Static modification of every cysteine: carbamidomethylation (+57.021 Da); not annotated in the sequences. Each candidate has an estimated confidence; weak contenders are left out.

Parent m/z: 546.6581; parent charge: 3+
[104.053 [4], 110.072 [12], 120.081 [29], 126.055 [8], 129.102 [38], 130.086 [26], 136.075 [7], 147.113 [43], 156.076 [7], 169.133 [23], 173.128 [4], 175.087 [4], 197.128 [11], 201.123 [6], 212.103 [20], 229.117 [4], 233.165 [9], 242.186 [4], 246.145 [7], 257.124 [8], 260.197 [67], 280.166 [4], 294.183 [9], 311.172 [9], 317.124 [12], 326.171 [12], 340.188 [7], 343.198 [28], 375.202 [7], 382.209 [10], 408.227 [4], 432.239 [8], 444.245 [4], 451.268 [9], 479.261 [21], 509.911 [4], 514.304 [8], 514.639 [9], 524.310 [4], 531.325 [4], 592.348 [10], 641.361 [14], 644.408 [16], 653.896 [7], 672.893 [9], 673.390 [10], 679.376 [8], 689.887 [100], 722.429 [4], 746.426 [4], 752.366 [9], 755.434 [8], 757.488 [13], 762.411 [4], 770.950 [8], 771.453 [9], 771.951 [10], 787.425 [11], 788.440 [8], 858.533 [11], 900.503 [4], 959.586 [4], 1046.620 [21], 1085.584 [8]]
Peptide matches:
1) PPVNAISTTLLRDIK - 99%
Mods: none; Chemical formula: C73H128N20O22; Monoisotopic mass: 1636.9512 Da; Share of listed intensity explained: 67%; Protein match: Peroxisomal bifunctional enzyme (EHHADH, Q08426); Organism: Homo sapiens; Stretches of unproven order: R12-D13
Peaks accounted for: 129.10 [y1-H2O]; 130.09 [y1-NH3]; 147.11 [y1]; 169.13 [int PV-CO]; 173.13 [int IS-CO]; 197.13 [int PV]; 201.12 [int IS]; 229.12 [int DI]; 242.19 [y2-H2O]; 260.20 [y2]; 294.18 [b3]; 311.17 [int PVN]; 382.21 [int PVNA]; 408.23 [b4]; 451.27 [a5]; 479.26 [b5]; 514.30 [y14^3]; 514.64 [y14^3 isotope]; 531.33 [y4]; 592.35 [b6]; 644.41 [y5]; 672.89 [y12^2]; 673.39 [y12^2 isotope]; 679.38 [b7]; 689.89 [b13^2]; 722.43 [y13^2]; 746.43 [b14^2]; 757.49 [y6]; 762.41 [b8-H2O]; 770.95 [y14^2]; 771.45 [y14^2 isotope]; 771.95 [y14^2 2nd isotope]; 858.53 [y7]; 959.59 [y8]; 1046.62 [y9]

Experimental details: In terms of species, the sample is from Homo sapiens. Recorded for this sample: method: Q Exactive, LC-MS/MS. Fragmented by HCD.